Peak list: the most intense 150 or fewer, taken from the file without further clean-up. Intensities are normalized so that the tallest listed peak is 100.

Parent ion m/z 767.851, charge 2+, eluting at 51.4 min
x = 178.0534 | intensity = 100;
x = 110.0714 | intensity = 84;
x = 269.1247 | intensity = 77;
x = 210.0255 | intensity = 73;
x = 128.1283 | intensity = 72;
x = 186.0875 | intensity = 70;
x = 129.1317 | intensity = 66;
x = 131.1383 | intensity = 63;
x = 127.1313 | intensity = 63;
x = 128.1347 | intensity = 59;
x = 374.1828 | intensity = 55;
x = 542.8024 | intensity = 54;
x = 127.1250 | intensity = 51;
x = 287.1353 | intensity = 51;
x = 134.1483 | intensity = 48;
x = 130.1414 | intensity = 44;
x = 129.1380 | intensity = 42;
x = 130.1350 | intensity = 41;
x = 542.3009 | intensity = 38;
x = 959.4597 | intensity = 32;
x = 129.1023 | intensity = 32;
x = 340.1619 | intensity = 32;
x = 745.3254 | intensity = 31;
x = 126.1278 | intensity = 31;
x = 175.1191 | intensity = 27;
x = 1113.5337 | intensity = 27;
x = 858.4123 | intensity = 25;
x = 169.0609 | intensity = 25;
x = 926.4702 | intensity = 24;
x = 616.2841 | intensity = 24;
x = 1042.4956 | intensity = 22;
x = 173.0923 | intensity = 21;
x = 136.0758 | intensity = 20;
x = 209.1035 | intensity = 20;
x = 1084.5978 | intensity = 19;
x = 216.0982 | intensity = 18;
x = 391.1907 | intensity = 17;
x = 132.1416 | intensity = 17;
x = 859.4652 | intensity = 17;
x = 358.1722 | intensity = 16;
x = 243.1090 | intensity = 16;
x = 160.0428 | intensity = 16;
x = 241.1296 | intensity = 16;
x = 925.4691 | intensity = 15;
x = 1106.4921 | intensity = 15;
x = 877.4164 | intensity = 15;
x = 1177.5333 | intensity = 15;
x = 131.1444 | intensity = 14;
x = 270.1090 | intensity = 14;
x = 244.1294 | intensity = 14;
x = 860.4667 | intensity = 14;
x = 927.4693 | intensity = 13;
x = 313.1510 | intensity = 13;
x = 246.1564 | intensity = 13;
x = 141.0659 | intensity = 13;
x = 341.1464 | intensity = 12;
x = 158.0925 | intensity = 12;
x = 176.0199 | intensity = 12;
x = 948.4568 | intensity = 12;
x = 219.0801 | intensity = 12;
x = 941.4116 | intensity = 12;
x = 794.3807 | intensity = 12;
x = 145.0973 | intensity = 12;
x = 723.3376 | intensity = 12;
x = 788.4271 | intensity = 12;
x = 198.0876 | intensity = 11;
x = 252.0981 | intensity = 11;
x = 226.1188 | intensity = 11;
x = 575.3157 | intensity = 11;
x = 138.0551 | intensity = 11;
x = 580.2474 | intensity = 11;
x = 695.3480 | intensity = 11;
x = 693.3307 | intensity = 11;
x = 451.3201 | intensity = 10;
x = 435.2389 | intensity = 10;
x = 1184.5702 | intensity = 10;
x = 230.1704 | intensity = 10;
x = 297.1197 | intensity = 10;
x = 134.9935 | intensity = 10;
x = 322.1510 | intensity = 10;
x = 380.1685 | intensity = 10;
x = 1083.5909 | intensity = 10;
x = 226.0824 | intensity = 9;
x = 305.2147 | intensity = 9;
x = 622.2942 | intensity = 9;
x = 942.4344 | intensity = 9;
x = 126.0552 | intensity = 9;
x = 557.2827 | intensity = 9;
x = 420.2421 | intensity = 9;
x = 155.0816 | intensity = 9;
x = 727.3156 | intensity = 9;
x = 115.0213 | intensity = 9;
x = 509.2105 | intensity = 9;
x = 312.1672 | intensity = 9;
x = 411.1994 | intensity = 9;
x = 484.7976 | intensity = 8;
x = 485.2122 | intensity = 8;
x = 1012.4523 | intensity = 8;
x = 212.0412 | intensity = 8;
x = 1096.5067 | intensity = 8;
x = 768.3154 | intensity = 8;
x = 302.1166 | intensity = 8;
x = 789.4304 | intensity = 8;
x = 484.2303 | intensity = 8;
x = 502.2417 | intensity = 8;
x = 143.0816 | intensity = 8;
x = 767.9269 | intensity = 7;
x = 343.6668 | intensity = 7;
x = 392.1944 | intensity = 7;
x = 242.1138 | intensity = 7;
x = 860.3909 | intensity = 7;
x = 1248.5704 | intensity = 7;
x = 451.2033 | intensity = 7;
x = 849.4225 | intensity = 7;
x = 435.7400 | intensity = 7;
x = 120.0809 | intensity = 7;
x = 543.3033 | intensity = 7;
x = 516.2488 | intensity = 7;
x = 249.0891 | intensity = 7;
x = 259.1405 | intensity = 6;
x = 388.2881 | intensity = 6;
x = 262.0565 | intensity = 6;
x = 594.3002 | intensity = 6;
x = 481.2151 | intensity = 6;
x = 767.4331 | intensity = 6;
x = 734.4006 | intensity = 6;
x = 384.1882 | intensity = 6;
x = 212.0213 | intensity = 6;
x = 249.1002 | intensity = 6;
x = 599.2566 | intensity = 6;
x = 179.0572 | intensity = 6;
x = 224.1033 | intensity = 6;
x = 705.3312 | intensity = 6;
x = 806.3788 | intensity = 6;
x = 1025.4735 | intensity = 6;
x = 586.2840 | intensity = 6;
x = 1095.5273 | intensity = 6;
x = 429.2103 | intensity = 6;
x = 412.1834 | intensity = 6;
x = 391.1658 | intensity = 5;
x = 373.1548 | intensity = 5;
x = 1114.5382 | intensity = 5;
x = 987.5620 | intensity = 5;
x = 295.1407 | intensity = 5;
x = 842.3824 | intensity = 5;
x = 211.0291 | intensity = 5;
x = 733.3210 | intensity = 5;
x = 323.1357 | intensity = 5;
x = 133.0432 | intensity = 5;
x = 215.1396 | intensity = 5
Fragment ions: 110.0714 imm(H) | 120.0809 imm(F) | 126.1278 reporter | 127.1250 reporter | 127.1313 reporter | 128.1283 reporter | 128.1347 reporter | 129.1317 reporter | 129.1380 reporter | 130.1350 reporter | 130.1414 reporter | 131.1383 reporter | 131.1444 reporter | 132.1416 reporter | 134.1483 reporter | 158.0925 a2 | 169.0609 b2-NH3 | 186.0875 b2 | 226.1188 int. TAA-H2O | 244.1294 int. TAA | 259.1405 a3 | 269.1247 b3-H2O | 270.1090 b3-NH3 | 287.1353 b3 | 340.1619 b4-H2O | 341.1464 b4-NH3 | 358.1722 b4 | 374.1828 y3 | 380.1685 int. NQH | 391.1658 int. TAAM[Oxidation] | 411.1994 b5-H2O | 412.1834 b5-NH3 | 429.2103 b5 | 451.2033 int. NQHA | 484.2303 y4-H2O | 485.2122 y4-NH3 | 502.2417 y4 | 509.2105 int. ENQH | 599.2566 y5-NH3 | 616.2841 y5 | 727.3156 y6-H2O | 745.3254 y6 | 858.4123 y7 | 942.4344 y8-NH3 | 959.4597 y8 | 1042.4956 y9-CH4SO | 1106.4921 y9 | 1113.5337 y10-CH4SO | 1114.5382 y10-CH4SO isotope | 1177.5333 y10 | 1184.5702 y11-CH4SO | 1248.5704 y11
Top candidate: ANTAAM[Oxidation]TLENQHAF, 0.99
Calculated monoisotopic mass: 1533.6882 Da
Share of listed intensity explained: 54%
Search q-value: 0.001
Source protein: Meprin A subunit beta (Mep1b, Q61847)
Stretches of unproven order: A1-N2, H12-F14

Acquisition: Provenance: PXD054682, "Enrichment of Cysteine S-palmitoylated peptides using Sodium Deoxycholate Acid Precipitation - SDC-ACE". The study covers Acyrthosiphon pisum and Mus musculus. Sample conditions: material: tissue membrane protein fraction (pooled TMT mix of six tissues); tmt channels: kidney, heart, brain, liver, brown adipose tissue, white adipose tissue (2 replicates each), tissue mixture; extract: SDC-ACE enriched de-palmitoylated peptides; method: TMTpro labelling, high pH RP fractionation, Orbitrap Exploris 480, HCD; fraction: high pH fraction 05. Digestion enzyme: trypsin. Peptide fragmentation: HCD.